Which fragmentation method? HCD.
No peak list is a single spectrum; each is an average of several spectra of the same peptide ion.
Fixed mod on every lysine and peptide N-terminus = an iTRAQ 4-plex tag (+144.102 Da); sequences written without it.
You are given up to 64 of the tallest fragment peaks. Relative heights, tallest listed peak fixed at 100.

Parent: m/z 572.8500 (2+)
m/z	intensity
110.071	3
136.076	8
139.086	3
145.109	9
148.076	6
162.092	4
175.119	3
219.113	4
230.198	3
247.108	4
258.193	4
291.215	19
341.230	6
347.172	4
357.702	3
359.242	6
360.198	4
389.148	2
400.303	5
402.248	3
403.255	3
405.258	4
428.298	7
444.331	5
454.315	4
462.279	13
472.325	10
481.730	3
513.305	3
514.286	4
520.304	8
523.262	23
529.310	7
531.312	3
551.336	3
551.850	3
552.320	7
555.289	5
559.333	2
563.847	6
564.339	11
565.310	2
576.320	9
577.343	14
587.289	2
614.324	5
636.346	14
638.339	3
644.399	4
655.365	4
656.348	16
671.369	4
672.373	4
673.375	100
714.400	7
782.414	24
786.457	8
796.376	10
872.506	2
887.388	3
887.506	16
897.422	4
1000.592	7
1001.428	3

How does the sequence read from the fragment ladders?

Precursor record: m/z 572.8500 | charge 2+ | neutral mass 1143.685 Da.

y series, read from the C-terminus, beginning at water plus a proton (19.018):
y1 291.215: +272.197 = K(+144.10)
y2 405.258: +114.043 = N
y3 462.279: +57.021 = G
y4 576.320: +114.041 = N
y5 673.375: +97.055 = P
y6 786.457: +113.082 = L/I
y7 887.506: +101.049 = T
Final y -> MH+: 257.19 = L/I with the terminal +144.10

b ladder, starting at 1.007 for a proton, read from the N-terminus:
b1 258.193: +257.186 = L/I with the terminal +144.10
b2 359.242: +101.049 = T
b3 472.325: +113.083 = L/I

The peptide assignment is ITLPNGNK, for which the calculated mass is 1143.686 Da. Caveat: nothing in these steps tells L from I.

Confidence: 0.99
Matched peaks:
ion	m/z
y5	673.38
y1	291.22
y5-NH3	656.35
y7	887.51
y3	462.28
parent-NH3 2+	564.34
b3	472.33
tag ion	145.11
y4	576.32
y6	786.46
b2-H2O	341.23
parent-H2O 2+	563.85
b2	359.24
a3	444.33
b3-H2O	454.32
b1	258.19
y2	405.26
a1	230.20